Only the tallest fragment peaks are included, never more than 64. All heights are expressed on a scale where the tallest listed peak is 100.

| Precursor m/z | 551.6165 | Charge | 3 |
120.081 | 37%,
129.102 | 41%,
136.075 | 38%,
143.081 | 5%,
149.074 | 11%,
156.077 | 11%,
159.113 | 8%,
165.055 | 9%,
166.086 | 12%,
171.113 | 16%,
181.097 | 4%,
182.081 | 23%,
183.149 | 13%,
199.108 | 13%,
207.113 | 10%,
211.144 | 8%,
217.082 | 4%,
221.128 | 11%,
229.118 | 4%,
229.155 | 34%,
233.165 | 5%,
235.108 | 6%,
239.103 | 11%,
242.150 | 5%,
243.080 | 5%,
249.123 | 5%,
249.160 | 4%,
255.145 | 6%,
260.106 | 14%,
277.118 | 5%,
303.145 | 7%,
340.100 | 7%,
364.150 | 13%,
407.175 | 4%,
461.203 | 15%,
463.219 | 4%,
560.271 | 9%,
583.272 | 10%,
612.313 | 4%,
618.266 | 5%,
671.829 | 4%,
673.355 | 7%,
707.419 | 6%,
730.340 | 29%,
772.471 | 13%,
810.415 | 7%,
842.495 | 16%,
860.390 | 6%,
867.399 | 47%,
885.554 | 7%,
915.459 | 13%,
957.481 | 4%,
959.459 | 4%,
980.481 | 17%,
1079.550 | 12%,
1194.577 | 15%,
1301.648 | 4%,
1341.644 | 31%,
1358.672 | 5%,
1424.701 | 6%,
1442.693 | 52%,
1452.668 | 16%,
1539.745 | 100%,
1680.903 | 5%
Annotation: immonium F 120.081; immonium Y 136.075; int PT-CO 171.113; int PT-H2O 181.097; y_1+ 182.081; a_2+ 183.149; int PT 199.108; b_2+ 211.144; int SE 217.082; int TF-CO 221.128; y_2+ 239.103; int TF 249.123; int TFD 364.150; int PTFD 461.203; int TFDV 463.219; int PTFDV 560.271; y_5+ 583.272; b_6+ 673.355; y_6+ 730.340; y_7+ 867.399; y_8+ 980.481; y_9+ 1079.550; y_10+ 1194.577; y_11+ 1341.644; y_12+ 1442.693; y_13+ 1539.745
Ranking:
#1 LPTFDVLHFKSEGY (99%)
Modifications: none; Theoretical neutral mass: 1651.8246 Da; Error: +1.9 ppm; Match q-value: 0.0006; Protein match: Pannexin-1 (PANX1, Q96RD7); Location: 312-325; Observed mass: 1651.828 Da

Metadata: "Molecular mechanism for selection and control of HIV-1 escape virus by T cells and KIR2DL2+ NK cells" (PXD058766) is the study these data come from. The study's record names Homo sapiens and Human immunodeficiency virus 1. Recorded for this sample: strain: CD4.221-C*12:02; material: B lymphoblastoid cells; treatment: HIV-1 NL4-3 PolV472A infection; genotype: virus Pol V472A mutant; time: 3 days post infection; extract: HLA class I peptides (W6/32 immunoprecipitation); fraction: even fraction pool. Note that the peptides were measured with no protease digestion. Data were collected on Q Exactive HF.